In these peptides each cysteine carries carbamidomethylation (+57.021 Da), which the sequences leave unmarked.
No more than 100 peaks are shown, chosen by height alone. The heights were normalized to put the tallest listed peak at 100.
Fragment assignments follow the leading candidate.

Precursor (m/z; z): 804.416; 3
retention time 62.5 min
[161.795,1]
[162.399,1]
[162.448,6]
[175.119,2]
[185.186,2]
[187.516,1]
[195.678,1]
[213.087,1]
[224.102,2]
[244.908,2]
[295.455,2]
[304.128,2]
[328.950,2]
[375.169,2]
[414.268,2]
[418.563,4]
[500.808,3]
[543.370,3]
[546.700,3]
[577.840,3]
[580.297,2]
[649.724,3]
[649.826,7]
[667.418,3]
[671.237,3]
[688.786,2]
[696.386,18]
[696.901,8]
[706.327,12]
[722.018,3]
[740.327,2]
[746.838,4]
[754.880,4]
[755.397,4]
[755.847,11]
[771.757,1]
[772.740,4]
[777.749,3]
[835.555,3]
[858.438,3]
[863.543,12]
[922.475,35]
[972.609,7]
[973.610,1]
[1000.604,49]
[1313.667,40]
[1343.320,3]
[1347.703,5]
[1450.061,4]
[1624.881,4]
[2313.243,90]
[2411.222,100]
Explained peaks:
| m/z | ion |
|---|---|
| 175.12 | y1 |
| 500.81 | b9++ |
| 577.84 | b11++ |
| 580.30 | y12-H3PO4++ |
| 667.42 | b6 |
| 696.39 | y7 |
| 706.33 | y14++ |
| 771.76 | prec-H3PO4+++ |
| 835.56 | a8 |
| 858.44 | b16++ |
| 863.54 | b8 |
| 922.48 | y9 |
| 972.61 | a9 |
| 973.61 | a9 M+1 |
| 1000.60 | b9 |
| 1313.67 | y14-H3PO4 |
| 2411.22 | prec |
Peptide matches:
1) RIINLGPVHPGPAS(ph)PEPQPAGAR (good, 90%)
PTMs: phosphorylation on S14; Cleavages seen: 7 of 22; Neutral mass: 2410.226 Da; Stretches of unproven order: R1-G6, P7-V8, P10-G11, P12-S14, P15-E16, P17-A22

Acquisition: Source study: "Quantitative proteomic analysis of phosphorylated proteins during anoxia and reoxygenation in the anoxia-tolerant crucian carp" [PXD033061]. Organism: Carassius carassius. Sample conditions: material: brain; extract: phosphopeptides (TiO2 enrichment). Proteolysis: trypsin. MS used: Q Exactive.